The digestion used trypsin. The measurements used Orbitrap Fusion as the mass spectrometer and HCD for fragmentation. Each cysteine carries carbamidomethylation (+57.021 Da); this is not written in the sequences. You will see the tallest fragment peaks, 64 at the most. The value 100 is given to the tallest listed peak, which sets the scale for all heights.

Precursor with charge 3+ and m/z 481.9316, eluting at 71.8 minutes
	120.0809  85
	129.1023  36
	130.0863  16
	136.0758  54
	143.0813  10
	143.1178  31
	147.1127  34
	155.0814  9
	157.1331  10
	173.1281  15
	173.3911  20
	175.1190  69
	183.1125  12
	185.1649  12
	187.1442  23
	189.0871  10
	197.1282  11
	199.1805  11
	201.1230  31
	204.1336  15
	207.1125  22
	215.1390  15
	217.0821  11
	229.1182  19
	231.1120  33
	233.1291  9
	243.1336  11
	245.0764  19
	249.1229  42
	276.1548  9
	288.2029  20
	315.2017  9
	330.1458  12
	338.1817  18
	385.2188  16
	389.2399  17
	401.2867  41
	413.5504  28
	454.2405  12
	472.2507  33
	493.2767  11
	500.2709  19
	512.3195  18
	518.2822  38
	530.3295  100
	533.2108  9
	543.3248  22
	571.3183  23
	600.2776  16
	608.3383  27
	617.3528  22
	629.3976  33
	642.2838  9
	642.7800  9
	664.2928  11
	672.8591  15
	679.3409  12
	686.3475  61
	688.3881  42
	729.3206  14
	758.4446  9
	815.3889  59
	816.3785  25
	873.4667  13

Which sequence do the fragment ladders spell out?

Precursor (3+) at m/z 481.9316: neutral mass 1442.773 Da.

y series, read from the C-terminus, starting from water plus a proton (19.018):
y1 175.1190: +156.1012 = R
y2 288.2029: +113.0839 = L/I
y3 401.2867: +113.0838 = L/I
y4 530.3295: +129.0428 = E
y5 629.3976: +99.0681 = V
y6 758.4446: +129.0470 = E
y7 873.4667: +115.0221 = D
Step from the last y ion to MH+: 570.31 = a gap that this step does not resolve

b series read N-terminus first; origin at a proton (1.007):
b 385.2188: +384.2115 = a gap that this step does not resolve
b 472.2507: +87.0319 = S
b 571.3183: +99.0676 = V
b 686.3475: +115.0292 = D
b 815.3889: +129.0414 = E

Combined: [384.2115 Da]SVDEVELLR. These steps give only the mass of each gap. Each L may be isoleucine.

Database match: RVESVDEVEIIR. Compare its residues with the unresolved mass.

The gap of 384.2115 is RVE, calculated 384.212.
The whole peptide comes to 1442.773 Da, against 1442.773 measured.

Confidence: confident
Fragment assignments: 120.0809 is b2-NH3++ | 175.1190 is y1+ | 288.2029 is y2+ | 315.2017 is y5++ | 385.2188 is b3+ | 401.2867 is y3+ | 454.2405 is b4-H2O+ | 472.2507 is b4+ | 512.3195 is y4-H2O+ | 530.3295 is y4+ | 543.3248 is a5+ | 571.3183 is b5+ | 629.3976 is y5+ | 686.3475 is b6+ | 758.4446 is y6+ | 815.3889 is b7+ | 873.4667 is y7+